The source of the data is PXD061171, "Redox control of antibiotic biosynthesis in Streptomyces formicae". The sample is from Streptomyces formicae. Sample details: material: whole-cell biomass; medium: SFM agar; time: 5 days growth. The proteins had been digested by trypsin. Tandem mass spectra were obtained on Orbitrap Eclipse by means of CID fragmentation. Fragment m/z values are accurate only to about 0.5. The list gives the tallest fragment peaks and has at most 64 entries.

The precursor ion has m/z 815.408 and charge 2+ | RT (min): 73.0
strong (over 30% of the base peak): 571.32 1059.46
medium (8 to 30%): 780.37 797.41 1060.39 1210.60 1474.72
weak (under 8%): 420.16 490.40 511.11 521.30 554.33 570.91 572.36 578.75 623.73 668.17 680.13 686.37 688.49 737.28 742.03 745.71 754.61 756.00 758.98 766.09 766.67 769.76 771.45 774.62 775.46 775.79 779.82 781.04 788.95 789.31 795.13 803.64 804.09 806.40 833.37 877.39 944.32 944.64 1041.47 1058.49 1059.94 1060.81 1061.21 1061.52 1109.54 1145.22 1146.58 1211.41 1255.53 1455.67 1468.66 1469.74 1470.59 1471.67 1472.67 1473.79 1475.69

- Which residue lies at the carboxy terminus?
  R, that is, arginine.

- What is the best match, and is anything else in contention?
  [TMTpro]-DTFEFDPVAER
Probability correct: 0.99

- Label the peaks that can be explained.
  1059.46 b6, 571.32 y5, 797.41 b4, 780.37 b4-NH3, 1210.60 y10, 572.36 y5 iso1, 420.16 b1, 806.40 precursor-H2O++, 554.33 y5-NH3, 833.37 y7, 1109.54 y9, 1255.53 b8, 1455.67 b10, 1211.41 y10 iso1

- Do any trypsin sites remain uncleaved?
  There are none.